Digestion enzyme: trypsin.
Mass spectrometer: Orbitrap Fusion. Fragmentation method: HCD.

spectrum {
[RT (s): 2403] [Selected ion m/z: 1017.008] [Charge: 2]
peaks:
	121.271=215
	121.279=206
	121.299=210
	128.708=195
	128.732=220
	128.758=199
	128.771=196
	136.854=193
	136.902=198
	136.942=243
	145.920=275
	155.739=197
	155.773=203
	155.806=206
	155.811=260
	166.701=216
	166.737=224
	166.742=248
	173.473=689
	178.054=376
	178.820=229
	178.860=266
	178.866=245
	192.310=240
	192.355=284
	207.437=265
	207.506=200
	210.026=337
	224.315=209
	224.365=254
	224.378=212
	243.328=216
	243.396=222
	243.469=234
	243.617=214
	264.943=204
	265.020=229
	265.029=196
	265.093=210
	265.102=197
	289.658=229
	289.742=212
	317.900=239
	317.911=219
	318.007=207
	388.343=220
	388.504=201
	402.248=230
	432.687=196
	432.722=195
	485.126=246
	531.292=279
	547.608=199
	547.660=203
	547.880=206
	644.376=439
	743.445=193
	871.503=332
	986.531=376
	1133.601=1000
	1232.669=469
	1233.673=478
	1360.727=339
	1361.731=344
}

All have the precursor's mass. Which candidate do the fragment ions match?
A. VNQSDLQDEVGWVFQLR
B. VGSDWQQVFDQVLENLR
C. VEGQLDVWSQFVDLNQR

VGSDWQQVFDQVLENLR, labeled B.

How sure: confident, 99%
Assigned peaks: 1133.601 y9; 1233.673 y10 isotope; 1232.669 y10; 644.376 y5; 986.531 y8; 1361.731 y11 isotope; 1360.727 y11; 871.503 y7; 531.292 y4; 402.248 y3; 743.445 y6